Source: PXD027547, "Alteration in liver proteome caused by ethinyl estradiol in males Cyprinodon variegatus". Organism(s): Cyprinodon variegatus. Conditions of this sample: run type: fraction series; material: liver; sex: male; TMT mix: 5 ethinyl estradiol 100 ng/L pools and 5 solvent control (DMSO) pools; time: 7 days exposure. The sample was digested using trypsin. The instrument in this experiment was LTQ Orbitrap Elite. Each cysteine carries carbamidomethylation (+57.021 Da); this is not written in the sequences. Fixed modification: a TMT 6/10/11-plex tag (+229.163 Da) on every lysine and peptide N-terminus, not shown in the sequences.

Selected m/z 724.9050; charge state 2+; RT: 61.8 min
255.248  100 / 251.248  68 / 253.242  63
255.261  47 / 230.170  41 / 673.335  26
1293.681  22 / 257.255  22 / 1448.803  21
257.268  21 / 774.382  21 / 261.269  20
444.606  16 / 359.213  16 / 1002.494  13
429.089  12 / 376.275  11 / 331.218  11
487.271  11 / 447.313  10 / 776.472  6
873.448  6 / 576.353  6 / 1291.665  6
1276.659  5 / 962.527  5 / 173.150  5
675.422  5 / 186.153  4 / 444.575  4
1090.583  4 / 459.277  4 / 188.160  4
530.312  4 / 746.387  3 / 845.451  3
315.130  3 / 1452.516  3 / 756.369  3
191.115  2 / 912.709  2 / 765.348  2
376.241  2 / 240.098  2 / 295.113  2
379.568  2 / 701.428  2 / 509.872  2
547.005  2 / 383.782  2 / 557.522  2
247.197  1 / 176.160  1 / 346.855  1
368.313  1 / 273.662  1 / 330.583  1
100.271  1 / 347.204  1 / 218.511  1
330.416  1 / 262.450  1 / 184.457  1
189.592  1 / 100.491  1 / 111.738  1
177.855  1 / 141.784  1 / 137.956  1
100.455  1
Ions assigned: y1 = 376.28 | y2 = 447.31 | y3 = 576.35 | y4 = 675.42 | y5 = 776.47 | y7 = 962.53 | y8 = 1090.58 | b1 = 359.21 | b2 = 487.27 | b4 = 673.34 | b5 = 774.38 | b6 = 873.45 | b7 = 1002.49 | b5-H2O = 756.37 | a1 = 331.22 | a2 = 459.28 | a3 = 530.31 | a5 = 746.39 | a6 = 845.45 | p = 1448.80 | internal-QAN[+0.9840] = 315.13 | intact tag = 230.17
Assignment: EQAN[+0.9840]TVEAK
Confidence: 98%
Competing matches: none found
PTMs: deamidation on N4 | Formula: C56[13C]8H107N13[15N]2O22 | Precursor error: +2.1 ppm | Explained intensity: 33% | Bonds covered: 7 of 8 | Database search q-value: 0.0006 | Precursor neutral mass: 1447.795 Da | Stretches of unproven order: A3-N4